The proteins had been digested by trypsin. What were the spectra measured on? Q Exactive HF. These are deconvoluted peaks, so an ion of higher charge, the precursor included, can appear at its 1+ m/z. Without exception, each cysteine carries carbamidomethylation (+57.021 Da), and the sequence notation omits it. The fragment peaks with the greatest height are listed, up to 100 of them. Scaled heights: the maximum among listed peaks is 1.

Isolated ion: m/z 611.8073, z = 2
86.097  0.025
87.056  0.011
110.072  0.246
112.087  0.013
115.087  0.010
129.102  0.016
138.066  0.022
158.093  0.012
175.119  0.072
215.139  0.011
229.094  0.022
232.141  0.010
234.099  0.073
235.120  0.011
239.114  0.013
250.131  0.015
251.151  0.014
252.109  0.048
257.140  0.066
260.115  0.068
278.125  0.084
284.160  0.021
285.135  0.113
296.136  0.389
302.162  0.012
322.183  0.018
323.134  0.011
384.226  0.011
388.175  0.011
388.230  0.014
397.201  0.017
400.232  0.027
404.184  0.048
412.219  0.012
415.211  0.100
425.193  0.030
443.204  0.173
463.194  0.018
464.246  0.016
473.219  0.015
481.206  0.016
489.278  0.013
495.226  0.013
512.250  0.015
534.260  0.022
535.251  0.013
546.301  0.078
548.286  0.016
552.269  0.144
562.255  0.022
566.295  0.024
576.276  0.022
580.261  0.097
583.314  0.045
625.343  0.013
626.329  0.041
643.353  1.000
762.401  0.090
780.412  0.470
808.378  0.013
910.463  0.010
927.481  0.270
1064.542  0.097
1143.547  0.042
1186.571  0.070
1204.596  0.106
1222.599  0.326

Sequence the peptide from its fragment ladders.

Neutral precursor mass: 1221.600 Da, from m/z 611.8073 at charge 2+.

y ladder as read from the C-terminus, with water plus a proton (19.018) as the base:
y1 175.119: +156.101 = R
y2 232.141: +57.022 = G
y(n) 388.230: +156.089 = maybe R, or G + V; order not shown
y(n) 489.278: +101.048 = T
y(n) 546.301: +57.023 = G
y(n) 643.353: +97.052 = P
y(n) 780.412: +137.059 = H
y(n) 927.481: +147.069 = F
y(n) 1064.542: +137.061 = H
Gap between the last y ion and the whole peptide (MH+): 158.07 = maybe A + S, or G + T; order not shown

b ions read from the N-terminal end; the starting point is a proton (1.007):
b(n) 296.136: +295.129 = a gap, not read here
b(n) 443.204: +147.068 = F
b(n) 580.261: +137.057 = H

So far the sequence reads <gap 158.07>HFHPGT<gap 156.089>GR, with masses in place of the unread parts.

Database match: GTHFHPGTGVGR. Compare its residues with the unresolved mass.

158.07 = GT (calculated 158.069)
156.089 = GV (calculated 156.090)
Its calculated mass is 1221.600 Da, and the precursor gives 1221.600.

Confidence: 0.99
Explained peaks: 643.353 [y7], 780.412 [y8], 296.136 [b3], 927.481 [y9], 110.072 [immonium H], 443.204 [b4], 552.269 [a5], 285.135 [HF internal], 415.211 [a4], 1064.542 [y10], 580.261 [b5], 762.401 [y8-H2O], 278.125 [b3-H2O], 546.301 [y6], 175.119 [y1], 257.140 [HF-CO internal], 626.329 [y7-NH3], 425.193 [b4-H2O], 562.255 [b5-H2O], 322.183 [y7++], 464.246 [y9++], 388.230 [y4], 625.343 [y7-H2O], 112.087 [immonium R-NH3], 489.278 [y5], 239.114 [TH internal], 412.219 [PGTGV internal], 158.093 [y1-NH3], 235.120 [HP internal], 232.141 [y2], 910.463 [y9-NH3]